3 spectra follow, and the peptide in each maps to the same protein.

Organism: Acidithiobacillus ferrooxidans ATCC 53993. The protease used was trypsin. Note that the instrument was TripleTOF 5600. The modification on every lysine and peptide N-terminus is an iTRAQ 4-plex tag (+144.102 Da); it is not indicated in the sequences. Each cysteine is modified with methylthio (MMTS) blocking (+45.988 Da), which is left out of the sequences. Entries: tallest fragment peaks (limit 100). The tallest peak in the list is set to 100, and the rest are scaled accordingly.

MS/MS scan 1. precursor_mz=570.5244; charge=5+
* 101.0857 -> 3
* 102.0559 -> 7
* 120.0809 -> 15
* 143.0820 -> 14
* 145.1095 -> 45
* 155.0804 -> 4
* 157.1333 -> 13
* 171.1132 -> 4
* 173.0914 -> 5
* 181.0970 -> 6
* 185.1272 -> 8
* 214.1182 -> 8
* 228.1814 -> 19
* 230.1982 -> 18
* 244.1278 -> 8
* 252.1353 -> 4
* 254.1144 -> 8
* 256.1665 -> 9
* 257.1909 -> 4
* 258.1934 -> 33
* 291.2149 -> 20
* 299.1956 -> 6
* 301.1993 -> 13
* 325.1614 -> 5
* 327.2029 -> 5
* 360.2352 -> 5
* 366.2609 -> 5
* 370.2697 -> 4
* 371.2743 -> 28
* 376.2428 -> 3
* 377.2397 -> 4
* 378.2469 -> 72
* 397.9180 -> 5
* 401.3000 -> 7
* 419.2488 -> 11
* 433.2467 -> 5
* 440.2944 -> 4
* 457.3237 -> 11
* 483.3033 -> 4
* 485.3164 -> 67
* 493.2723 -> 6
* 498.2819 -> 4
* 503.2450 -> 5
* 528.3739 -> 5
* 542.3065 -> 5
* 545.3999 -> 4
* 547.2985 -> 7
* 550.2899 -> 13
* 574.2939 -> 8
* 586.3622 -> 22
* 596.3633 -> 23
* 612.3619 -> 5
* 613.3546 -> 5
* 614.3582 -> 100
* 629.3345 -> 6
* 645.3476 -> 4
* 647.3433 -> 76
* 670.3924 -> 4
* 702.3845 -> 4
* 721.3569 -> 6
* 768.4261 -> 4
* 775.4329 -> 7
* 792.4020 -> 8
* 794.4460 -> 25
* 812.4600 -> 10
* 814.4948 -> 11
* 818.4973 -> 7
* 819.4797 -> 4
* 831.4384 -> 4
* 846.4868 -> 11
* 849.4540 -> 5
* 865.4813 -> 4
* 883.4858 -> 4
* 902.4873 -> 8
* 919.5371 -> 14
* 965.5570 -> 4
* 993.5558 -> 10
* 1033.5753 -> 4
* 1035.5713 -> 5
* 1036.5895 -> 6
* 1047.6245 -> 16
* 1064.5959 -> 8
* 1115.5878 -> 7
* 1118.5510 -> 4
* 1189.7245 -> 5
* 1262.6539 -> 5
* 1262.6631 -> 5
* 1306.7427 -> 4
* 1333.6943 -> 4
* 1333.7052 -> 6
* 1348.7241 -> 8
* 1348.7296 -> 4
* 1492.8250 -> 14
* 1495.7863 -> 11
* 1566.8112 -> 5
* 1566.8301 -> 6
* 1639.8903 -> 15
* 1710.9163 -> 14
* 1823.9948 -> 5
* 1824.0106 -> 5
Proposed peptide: IINEPTAAALAFGEDKKPGDSK
Confidence: confident, 99%
Labelled peaks: {"imm F": 120.0809, "internal-AA": 143.0820, "cleaved tag": 145.1095, "internal-PG": 155.0804, "internal-AL-CO": 157.1333, "internal-TA": 173.0914, "internal-AL": 185.1272, "internal-AAA": 214.1182, "a1": 230.1982, "internal-TAA": 244.1278, "b1": 258.1934, "y1": 291.2149, "internal-AAAL": 327.2029, "y2-H2O": 360.2352, "b2": 371.2743, "y2": 378.2469, "y7+++": 397.9180, "a3": 457.3237, "b3": 485.3164, "y3": 493.2723, "y10+++": 498.2819, "internal-KK": 545.3999, "y11+++": 547.2985, "y4": 550.2899, "internal-GEDK": 574.2939, "a4": 586.3622, "y7++": 596.3633, "b4": 614.3582, "y5-H2O": 629.3345, "y5": 647.3433, "b6-H2O": 794.4460, "b6": 812.4600, "b7-H2O": 865.4813, "b7": 883.4858, "y6": 919.5371, "y8": 1306.7427, "y10": 1492.8250, "y11": 1639.8903, "y12": 1710.9163, "y13": 1824.0106}

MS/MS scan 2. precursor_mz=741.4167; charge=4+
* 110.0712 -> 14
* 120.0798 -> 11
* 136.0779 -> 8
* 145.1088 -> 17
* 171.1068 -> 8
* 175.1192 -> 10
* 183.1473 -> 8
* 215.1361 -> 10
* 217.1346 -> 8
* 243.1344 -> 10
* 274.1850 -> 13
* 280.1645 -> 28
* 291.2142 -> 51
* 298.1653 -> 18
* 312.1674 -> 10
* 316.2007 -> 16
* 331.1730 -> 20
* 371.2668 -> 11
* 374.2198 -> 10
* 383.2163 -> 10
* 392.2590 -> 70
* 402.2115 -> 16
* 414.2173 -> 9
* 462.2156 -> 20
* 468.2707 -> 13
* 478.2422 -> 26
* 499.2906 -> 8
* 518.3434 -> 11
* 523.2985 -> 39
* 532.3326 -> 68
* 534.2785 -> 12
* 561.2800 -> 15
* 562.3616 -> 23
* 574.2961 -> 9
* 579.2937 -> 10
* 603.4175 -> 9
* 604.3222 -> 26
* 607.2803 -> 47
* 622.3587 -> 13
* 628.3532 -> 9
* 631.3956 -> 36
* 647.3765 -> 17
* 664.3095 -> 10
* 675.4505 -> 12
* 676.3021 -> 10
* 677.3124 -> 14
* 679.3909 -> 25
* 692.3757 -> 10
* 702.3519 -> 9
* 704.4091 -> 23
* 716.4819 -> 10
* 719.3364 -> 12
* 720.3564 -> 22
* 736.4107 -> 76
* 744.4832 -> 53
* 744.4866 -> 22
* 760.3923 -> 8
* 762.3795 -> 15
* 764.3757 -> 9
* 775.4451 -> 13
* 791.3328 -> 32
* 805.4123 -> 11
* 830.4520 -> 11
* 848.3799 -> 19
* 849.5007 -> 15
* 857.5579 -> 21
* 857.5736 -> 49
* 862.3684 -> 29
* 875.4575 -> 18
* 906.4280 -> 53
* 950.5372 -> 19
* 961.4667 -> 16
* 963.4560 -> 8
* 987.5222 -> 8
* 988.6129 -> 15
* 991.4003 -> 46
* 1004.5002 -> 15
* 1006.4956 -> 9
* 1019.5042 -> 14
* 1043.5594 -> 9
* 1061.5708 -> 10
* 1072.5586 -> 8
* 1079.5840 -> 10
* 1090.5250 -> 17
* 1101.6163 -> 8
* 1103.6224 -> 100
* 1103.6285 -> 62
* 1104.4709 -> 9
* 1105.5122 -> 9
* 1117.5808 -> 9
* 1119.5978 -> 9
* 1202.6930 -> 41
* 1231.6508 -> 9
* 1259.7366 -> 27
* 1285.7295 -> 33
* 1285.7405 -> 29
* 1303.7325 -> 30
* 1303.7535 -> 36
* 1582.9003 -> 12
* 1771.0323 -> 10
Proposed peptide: KDVLLMDVTPLSLGIETLGGVMTK
Confidence: confident, 99%
Labelled peaks: {"cleaved tag": 145.1088, "y1-NH3": 274.1850, "y1": 291.2142, "b3++": 316.2007, "y2": 392.2590, "y3": 523.2985, "b2": 532.3326, "a3": 603.4175, "b3": 631.3956, "y5": 679.3909, "y6": 736.4107, "b4": 744.4866, "y7": 849.5007, "b5": 857.5736, "y8": 950.5372, "b6": 988.6129, "y9-H2O": 1061.5708, "y9": 1079.5840, "y20-NH3++": 1101.6163, "b7": 1103.6285, "b8": 1202.6930, "b9-H2O": 1285.7405, "b9": 1303.7535, "b12-H2O": 1582.9003, "b14": 1771.0323}

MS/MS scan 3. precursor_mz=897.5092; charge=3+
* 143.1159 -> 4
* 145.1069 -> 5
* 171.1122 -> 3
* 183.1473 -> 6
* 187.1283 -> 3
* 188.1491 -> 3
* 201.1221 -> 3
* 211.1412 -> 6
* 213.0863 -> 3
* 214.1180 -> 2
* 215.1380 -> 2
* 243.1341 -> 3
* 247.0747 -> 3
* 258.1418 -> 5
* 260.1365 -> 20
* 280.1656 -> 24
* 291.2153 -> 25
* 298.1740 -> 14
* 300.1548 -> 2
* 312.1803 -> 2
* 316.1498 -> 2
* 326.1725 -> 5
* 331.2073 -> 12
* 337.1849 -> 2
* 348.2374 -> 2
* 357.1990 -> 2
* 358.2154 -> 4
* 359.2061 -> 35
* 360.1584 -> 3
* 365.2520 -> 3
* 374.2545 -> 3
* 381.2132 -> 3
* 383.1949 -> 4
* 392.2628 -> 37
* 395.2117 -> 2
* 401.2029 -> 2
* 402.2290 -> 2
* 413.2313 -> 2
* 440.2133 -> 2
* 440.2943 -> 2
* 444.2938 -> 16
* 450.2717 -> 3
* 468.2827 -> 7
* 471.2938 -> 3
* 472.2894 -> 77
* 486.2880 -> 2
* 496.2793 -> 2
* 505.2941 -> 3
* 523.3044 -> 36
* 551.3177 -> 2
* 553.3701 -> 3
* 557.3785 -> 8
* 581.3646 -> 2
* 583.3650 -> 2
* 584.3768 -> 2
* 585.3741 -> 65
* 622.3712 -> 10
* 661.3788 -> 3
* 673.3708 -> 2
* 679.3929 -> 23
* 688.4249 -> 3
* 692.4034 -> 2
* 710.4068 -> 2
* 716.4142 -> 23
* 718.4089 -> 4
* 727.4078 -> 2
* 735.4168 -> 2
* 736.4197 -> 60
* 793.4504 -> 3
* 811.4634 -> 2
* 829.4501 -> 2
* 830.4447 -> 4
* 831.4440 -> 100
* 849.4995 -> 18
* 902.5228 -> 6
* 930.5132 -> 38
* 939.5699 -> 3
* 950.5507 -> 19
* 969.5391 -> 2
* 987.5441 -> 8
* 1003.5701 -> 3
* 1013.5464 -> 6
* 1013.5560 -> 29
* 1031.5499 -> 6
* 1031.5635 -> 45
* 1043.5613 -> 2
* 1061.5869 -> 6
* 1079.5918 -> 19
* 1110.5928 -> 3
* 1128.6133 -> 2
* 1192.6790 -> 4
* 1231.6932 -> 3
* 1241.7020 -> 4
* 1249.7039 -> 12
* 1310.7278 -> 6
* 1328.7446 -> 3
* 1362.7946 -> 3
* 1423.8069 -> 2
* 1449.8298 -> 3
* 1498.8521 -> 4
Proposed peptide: DVLLMDVTPLSLGIETLGGVMTK
Confidence: confident, 99%
Labelled peaks: {"internal-LG": 171.1122, "internal-VT": 201.1221, "internal-GGV": 214.1180, "internal-TL": 215.1380, "internal-IE": 243.1341, "internal-MD": 247.0747, "b1": 260.1365, "y1": 291.2153, "internal-GIE": 300.1548, "internal-DVT": 316.1498, "a2": 331.2073, "internal-LLM": 358.2154, "b2": 359.2061, "internal-LMD": 360.1584, "y2-H2O": 374.2545, "y2": 392.2628, "internal-GIET": 401.2029, "a3": 444.2938, "internal-PLSLG": 468.2827, "b3": 472.2894, "y3-H2O": 505.2941, "y3": 523.3044, "a4": 557.3785, "internal-PLSLGI": 581.3646, "b4": 585.3741, "y4": 622.3712, "y5-H2O": 661.3788, "y12-NH3++": 673.3708, "y5": 679.3929, "a5": 688.4249, "b5": 716.4142, "y6-H2O": 718.4089, "y6": 736.4197, "b6": 831.4440, "y7": 849.4995, "a7": 902.5228, "b7": 930.5132, "y8": 950.5507, "a8": 1003.5701, "b8-H2O": 1013.5464, "b8": 1031.5499, "y9-H2O": 1061.5869, "y9": 1079.5918, "b9-H2O": 1110.5928, "b9": 1128.6133, "y10": 1192.6790, "y11-H2O": 1231.6932, "b10": 1241.7020, "y11": 1249.7039, "b11-H2O": 1310.7278, "b11": 1328.7446, "y12": 1362.7946, "b12-H2O": 1423.8069, "y13": 1449.8298, "b13": 1498.8521}

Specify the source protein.
Chaperone protein DnaK (dnaK, B5ENA3).

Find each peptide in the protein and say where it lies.
IINEPTAAALAFGEDKKPGDSK (168-189), KDVLLMDVTPLSLGIETLGGVMTK (387-410), DVLLMDVTPLSLGIETLGGVMTK (388-410).

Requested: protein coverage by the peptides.
covered=46; length=634 residues; coverage=7%